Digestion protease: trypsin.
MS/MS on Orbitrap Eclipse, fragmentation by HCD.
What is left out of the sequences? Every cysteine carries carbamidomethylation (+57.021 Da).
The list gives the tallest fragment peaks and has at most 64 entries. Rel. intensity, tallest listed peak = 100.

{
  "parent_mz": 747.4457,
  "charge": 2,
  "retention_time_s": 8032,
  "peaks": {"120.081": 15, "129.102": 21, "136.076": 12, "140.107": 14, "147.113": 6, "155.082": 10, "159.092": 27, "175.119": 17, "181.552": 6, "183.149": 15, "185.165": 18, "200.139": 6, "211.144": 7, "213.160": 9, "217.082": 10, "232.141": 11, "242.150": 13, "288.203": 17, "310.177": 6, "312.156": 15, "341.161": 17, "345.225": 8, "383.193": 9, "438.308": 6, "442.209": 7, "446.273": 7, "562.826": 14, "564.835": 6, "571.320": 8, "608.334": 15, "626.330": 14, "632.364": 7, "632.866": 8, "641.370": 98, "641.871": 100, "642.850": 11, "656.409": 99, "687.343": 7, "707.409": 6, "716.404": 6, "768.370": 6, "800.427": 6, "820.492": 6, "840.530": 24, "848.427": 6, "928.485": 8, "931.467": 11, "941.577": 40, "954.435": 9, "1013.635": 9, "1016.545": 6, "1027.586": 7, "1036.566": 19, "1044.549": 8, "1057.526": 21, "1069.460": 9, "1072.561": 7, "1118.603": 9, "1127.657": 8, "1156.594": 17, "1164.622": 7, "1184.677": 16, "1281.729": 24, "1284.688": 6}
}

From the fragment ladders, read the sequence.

Precursor m/z 747.4457 at 2+ works out to 1492.877 Da neutral mass.

y-ion ladder, read starting at the C-terminus, from H2O plus a proton (19.018):
y1 175.119: +156.101 = R
y2 232.141: +57.022 = G
y3 345.225: +113.084 = L/I
y4 446.273: +101.048 = T
y6 656.409: +210.136 = perhaps L/I + P (order unknown)
y(n) 840.530: +184.121 = perhaps A + L/I (order unknown)
y(n) 941.577: +101.047 = T
y(n) 1127.657: +186.080 = W
y(n) 1184.677: +57.020 = G
y(n) 1281.729: +97.052 = P
From: last y ion; to: whole peptide (MH+); difference: 212.16 = perhaps L/I + V (order unknown)

Partial sequence: [212.16 Da]PGWT[184.121 Da][210.136 Da]TLGR. L = Leu or Ile.

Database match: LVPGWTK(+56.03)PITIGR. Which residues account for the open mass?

LV accounts for the 212.16 gap (calc. 212.152).
K(+56.03) accounts for the 184.121 gap (calc. 184.121).
PI accounts for the 210.136 gap (calc. 210.137).
Its calculated mass is 1492.877 Da, and the precursor gives 1492.877.

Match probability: 90%
Marked peaks:
  155.08 PG internal
  159.09 imm W
  175.12 y1
  183.15 PI-CO internal
  185.17 a2
  211.14 PI internal
  213.16 b2
  232.14 y2
  341.16 PGW internal
  345.23 y3
  442.21 PGWT internal
  446.27 y4
  626.33 PGWTK(+56.03) internal
  632.36 y11-H2O²⁺
  632.87 y11-H2O²⁺ isotope
  641.37 y11²⁺
  641.87 y11²⁺ isotope
  656.41 y6
  840.53 y7
  941.58 y8
  1127.66 y9
  1184.68 y10
  1281.73 y11